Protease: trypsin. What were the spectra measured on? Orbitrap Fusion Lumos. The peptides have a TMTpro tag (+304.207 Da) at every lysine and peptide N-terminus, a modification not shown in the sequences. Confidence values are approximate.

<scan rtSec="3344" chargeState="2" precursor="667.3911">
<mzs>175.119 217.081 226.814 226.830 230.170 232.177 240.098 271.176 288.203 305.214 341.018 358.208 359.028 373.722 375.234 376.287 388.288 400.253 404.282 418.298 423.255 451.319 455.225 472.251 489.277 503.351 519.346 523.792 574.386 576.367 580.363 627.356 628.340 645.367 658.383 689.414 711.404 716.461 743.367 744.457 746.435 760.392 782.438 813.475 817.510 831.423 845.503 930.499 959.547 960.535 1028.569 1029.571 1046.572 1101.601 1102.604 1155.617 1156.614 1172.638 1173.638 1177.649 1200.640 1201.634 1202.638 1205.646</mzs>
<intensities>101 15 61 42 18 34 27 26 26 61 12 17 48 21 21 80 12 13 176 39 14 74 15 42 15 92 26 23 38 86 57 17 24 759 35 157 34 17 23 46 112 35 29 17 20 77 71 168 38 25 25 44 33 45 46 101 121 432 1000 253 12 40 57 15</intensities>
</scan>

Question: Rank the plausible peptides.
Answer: VVADGVNSLR
ID confidence: 0.99
Lower-ranked matches: n/a

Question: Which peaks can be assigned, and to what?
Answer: 175.119 -> y_1, 271.176 -> y_2-NH3, 288.203 -> y_2, 305.214 -> tag ion, 358.208 -> y_3-NH3, 375.234 -> y_3, 376.287 -> a_1, 404.282 -> b_1, 472.251 -> y_4-NH3, 489.277 -> y_4, 503.351 -> b_2, 574.386 -> b_3, 627.356 -> y_6-H2O, 628.340 -> y_6-NH3, 645.367 -> y_6, 658.383 -> p-H2O²⁺, 689.414 -> b_4, 743.367 -> y_7-NH3, 746.435 -> b_5, 760.392 -> y_7, 817.510 -> a_6, 831.423 -> y_8, 845.503 -> b_6, 930.499 -> y_9, 959.547 -> b_7, 1028.569 -> b_8-H2O, 1046.572 -> b_8
Likely co-fragmented peptide: LTGPASEQQAMEK, 3+, precursor 666.70. Ions: 451.319 -> y_1, 519.346 -> b_2, 576.367 -> b_3, 580.363 -> y_2, 711.404 -> y_3, 744.457 -> b_5, 782.438 -> y_4, 960.535 -> b_7